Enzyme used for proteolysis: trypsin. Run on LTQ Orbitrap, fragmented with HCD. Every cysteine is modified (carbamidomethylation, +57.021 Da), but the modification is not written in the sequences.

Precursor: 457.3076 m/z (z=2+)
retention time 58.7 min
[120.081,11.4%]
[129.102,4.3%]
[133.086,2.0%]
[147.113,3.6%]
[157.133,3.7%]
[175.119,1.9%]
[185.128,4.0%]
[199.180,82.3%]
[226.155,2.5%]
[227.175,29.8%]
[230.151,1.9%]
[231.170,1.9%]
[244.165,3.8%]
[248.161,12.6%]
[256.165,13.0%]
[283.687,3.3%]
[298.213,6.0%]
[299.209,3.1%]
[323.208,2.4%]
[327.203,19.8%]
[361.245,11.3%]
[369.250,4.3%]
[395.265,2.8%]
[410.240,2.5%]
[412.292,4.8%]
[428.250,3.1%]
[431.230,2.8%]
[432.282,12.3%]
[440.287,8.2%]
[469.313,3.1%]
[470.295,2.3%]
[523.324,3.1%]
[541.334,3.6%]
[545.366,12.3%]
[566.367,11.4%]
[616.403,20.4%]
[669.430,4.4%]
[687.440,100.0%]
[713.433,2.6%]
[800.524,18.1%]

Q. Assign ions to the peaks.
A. 147.113 is y1, 248.161 is y2, 361.245 is y3, 432.282 is y4, 545.366 is y5, 616.403 is y6, 687.440 is y7, 800.524 is y8, 227.175 is b2, 298.213 is b3, 369.250 is b4, 129.102 is y1-H2O, 230.151 is y2-H2O, 669.430 is y7-H2O, 199.180 is a2, 157.133 is int(LA-CO), 185.128 is int(LA), 256.165 is int(LAA), 327.203 is int(AALA)

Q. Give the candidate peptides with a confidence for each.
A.
* LLAALALTK (prob. 99%)

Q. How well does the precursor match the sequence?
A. Error -0.2 ppm vs. calculated m/z 457.3077.

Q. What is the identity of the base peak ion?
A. What appears at m/z 687.440 is y7, namely the last 7 residues (AALALTK), charge 1+.